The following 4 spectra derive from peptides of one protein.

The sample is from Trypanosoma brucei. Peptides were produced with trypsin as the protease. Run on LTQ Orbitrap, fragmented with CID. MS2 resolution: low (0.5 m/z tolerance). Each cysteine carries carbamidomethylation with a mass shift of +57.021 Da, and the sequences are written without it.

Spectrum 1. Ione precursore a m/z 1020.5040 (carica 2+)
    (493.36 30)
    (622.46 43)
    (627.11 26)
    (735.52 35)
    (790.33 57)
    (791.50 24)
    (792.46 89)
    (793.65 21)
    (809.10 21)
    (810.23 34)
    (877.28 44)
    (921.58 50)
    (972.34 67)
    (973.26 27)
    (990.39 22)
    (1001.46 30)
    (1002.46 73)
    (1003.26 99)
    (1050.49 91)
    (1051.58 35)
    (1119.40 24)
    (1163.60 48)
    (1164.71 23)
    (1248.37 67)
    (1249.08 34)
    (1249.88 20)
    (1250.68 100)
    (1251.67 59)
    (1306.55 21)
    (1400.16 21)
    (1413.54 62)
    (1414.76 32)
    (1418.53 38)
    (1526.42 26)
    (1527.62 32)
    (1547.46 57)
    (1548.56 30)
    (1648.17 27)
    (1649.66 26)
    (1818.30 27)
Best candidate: AVDDILYSIEEGLETSTGK 99%
Fragment ions: 493.36 y5+; 622.46 y6+; 627.11 b6+; 735.52 y7+; 790.33 b7+; 791.50 b7+ iso1; 792.46 y8+; 793.65 y8+ iso1; 877.28 b8+; 921.58 y9+; 990.39 b9+; 1050.49 y10+; 1051.58 y10+ iso1; 1119.40 b10+; 1163.60 y11+; 1164.71 y11+ iso1; 1248.37 b11+; 1250.68 y12+; 1251.67 y12+ iso1; 1413.54 y13+; 1418.53 b13+

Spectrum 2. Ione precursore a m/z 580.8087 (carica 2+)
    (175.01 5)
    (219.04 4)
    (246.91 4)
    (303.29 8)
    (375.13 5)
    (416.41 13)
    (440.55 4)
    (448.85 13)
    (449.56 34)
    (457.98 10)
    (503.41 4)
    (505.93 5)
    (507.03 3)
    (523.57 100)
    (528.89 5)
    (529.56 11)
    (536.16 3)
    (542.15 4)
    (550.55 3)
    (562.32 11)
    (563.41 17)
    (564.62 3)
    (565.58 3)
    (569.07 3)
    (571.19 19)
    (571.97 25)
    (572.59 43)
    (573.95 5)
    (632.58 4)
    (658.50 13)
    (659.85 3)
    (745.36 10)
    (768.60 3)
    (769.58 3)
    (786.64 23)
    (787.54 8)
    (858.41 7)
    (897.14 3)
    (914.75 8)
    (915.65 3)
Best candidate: DMQQELLKR 99%
Fragment ions: 175.01 y1+; 219.04 a2+; 303.29 y2+; 375.13 b3+; 416.41 y3+; 448.85 y7-H2O++; 457.98 y7++; 503.41 b4+; 523.57 y8++; 529.56 y4+; 571.97 prec-H2O++; 658.50 y5+; 745.36 b6+; 768.60 y6-H2O+; 786.64 y6+; 787.54 y6+ iso1; 858.41 b7+; 914.75 y7+; 915.65 y7+ iso1

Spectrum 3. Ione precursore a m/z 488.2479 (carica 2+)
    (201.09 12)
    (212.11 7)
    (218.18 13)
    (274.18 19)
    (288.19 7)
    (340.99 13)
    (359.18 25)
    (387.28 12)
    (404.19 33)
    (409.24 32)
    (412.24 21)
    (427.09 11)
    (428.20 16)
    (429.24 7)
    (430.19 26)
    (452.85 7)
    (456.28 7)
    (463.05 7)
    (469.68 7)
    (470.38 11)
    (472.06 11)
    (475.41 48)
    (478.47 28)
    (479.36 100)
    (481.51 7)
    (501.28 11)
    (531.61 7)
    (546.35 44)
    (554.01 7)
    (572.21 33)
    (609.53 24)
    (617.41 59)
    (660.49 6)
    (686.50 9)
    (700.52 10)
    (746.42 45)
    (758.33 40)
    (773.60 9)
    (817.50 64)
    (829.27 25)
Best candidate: ASAEAAAWAK 99%
Fragment ions: 201.09 y2-NH3+; 212.11 b3-H2O+; 218.18 y2+; 359.18 b4+; 387.28 y3-NH3+; 404.19 y3+; 409.24 y8++; 412.24 b5-H2O+; 430.19 b5+; 452.85 y9++; 475.41 y4+; 479.36 prec-H2O++; 501.28 b6+; 546.35 y5+; 572.21 b7+; 617.41 y6+; 746.42 y7+; 758.33 b8+; 817.50 y8+; 829.27 b9+

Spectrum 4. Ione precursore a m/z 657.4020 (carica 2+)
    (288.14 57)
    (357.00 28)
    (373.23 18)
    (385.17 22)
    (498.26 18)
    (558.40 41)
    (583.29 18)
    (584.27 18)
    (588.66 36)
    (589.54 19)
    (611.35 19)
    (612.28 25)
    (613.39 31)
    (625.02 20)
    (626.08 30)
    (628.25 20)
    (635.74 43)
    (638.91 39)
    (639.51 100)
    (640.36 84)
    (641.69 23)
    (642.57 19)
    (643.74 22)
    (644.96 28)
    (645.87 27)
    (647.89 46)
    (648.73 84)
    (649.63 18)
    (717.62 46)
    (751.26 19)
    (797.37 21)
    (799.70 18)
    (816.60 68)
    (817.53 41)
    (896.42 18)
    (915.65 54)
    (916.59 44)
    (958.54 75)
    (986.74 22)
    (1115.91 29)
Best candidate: ITALVVEWVRK 98%
Fragment ions: 498.26 b5+; 588.66 y4+; 648.73 prec-H2O++; 717.62 y5+; 816.60 y6+; 817.53 y6+ iso1; 915.65 y7+

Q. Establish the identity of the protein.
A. Uncharacterized protein (Tb10.61.3130, Q388M0).

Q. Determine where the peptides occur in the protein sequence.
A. AVDDILYSIEEGLETSTGK (79-97), ITALVVEWVRK (246-256), ASAEAAAWAK (582-591), DMQQELLKR (592-600).

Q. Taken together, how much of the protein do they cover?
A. Residue count: 49 covered of 680 total (7%).